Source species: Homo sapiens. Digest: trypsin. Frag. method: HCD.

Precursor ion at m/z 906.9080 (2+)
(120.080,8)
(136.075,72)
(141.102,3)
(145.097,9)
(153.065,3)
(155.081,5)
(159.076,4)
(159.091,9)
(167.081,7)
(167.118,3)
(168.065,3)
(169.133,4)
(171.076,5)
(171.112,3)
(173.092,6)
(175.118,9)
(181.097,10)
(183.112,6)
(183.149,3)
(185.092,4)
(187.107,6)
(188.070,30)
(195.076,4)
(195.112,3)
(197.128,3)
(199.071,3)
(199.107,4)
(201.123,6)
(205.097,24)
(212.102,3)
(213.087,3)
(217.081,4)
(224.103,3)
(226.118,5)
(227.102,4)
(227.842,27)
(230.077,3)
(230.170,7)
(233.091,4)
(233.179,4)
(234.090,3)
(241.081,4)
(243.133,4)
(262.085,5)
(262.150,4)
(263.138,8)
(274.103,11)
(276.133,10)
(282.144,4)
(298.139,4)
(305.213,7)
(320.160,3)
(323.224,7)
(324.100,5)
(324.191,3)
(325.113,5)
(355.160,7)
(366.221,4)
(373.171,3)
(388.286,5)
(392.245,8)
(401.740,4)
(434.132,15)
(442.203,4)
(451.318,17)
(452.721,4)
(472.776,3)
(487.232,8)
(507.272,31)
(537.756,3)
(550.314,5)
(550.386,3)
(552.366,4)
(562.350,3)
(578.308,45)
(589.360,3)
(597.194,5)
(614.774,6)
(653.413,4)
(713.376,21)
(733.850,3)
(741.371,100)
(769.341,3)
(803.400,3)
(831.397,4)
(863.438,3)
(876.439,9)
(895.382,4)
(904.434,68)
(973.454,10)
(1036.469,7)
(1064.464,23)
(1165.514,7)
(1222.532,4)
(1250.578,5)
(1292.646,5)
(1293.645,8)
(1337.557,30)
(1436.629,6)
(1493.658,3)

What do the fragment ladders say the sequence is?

The uncharged mass of the precursor at m/z 906.9080 (2+) is 1811.801 Da.

b series, read from the N-terminus, beginning at a proton (1.007):
b1 392.245: +391.238 = S with the terminal +304.21
b2 507.272: +115.027 = D
b3 578.308: +71.036 = A
b4 741.371: +163.063 = Y
b5 904.434: +163.063 = Y
b6 1064.464: +160.030 = C(+57.02)
b7 1165.514: +101.050 = T
b8 1222.532: +57.018 = G
b9 1337.557: +115.025 = D
b10 1436.629: +99.072 = V
Whole peptide (MH+, less water) minus the last b ion: 358.17 = an open gap

What the steps support is [+304.2071]-SDAYYC[+57.0215]TGDV<358.17>; they leave the rest open.

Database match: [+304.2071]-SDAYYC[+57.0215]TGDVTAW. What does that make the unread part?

TAW accounts for the 358.17 gap (calc. 358.164).
The peptide's calculated mass is 1811.800 Da.

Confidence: 0.99
Assignments: 136.075 [imm Y]; 145.097 [internal-TA-28]; 155.081 [internal-TA-18]; 159.076 [internal-TG]; 159.091 [imm W]; 173.092 [internal-TA]; 183.112 [internal-VT-18]; 201.123 [internal-VT]; 205.097 [y1]; 234.090 [internal-C[+57.0215]T-28]; 262.085 [internal-C[+57.0215]T]; 274.103 [internal-TGD]; 276.133 [y2]; 305.213 [tag ion]; 324.100 [internal-YC[+57.0215]]; 373.171 [internal-TGDV]; 392.245 [b1]; 434.132 [internal-C[+57.0215]TGD]; 507.272 [b2]; 550.314 [a3]; 578.308 [b3]; 713.376 [a4]; 741.371 [b4]; 876.439 [a5]; 904.434 [b5]; 1036.469 [a6]; 1064.464 [b6]; 1165.514 [b7]; 1222.532 [b8]; 1337.557 [b9]; 1436.629 [b10]